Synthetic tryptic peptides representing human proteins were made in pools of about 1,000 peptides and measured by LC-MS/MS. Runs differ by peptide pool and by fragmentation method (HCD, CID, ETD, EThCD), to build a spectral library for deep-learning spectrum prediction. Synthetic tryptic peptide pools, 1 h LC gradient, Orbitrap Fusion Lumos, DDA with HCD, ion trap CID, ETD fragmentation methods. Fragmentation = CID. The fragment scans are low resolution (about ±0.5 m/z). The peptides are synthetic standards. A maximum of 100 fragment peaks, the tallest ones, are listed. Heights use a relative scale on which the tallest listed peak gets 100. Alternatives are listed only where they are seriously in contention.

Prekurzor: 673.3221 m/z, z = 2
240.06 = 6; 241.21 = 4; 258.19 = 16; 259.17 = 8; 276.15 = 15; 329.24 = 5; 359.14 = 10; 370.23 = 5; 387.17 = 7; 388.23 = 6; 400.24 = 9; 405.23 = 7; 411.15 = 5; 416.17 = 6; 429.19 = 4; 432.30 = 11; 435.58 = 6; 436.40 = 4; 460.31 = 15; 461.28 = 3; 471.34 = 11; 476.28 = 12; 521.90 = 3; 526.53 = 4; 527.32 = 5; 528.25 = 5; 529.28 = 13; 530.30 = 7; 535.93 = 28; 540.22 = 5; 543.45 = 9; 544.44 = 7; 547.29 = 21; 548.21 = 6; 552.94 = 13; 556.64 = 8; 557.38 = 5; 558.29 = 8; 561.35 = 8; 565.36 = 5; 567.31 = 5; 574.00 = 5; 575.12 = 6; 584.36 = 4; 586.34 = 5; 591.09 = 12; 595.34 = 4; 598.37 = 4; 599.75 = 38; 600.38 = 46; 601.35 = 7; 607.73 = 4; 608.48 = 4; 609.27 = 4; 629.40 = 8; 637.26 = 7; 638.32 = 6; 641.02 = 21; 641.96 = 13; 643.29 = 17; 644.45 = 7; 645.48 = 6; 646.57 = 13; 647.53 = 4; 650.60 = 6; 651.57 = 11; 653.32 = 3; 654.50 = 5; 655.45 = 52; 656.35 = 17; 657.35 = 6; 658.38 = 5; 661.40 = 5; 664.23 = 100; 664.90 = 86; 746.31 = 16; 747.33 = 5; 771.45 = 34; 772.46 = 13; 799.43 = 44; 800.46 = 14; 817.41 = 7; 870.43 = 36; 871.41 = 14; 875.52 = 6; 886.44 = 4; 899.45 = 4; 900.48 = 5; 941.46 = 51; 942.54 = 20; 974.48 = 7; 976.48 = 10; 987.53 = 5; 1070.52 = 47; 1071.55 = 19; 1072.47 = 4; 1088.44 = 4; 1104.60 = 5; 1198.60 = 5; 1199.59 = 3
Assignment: RSGDLAAQAAEQE
Conf.: 99%
Elemental formula: C53H88N18O23; Calculated monoisotopic mass: 1344.6270 Da; Error: +2.0 ppm; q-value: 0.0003; Neutral mass: 1344.630 Da; Specificity: one end was not made by the enzyme; Stretches of unproven order: R1-D4, A7-Q8
Peaks accounted for:
y2-H2O: 258.19
y2: 276.15
y3-H2O: 387.17
y3: 405.23
b4: 416.17
b10++: 471.34
y4: 476.28
b5: 529.28
b11++: 535.93
y5: 547.29
y5 isotope: 548.21
b12++: 599.75
b6: 600.38
b6 isotope: 601.35
b7-H2O: 653.32
prec-H2O++: 664.23
y7: 746.31
y7 isotope: 747.33
b8: 799.43
b8 isotope: 800.46
y8: 817.41
b9: 870.43
b9 isotope: 871.41
b10: 941.46
b10 isotope: 942.54
b11: 1070.52
b11 isotope: 1071.55
b12: 1198.60
b12 isotope: 1199.59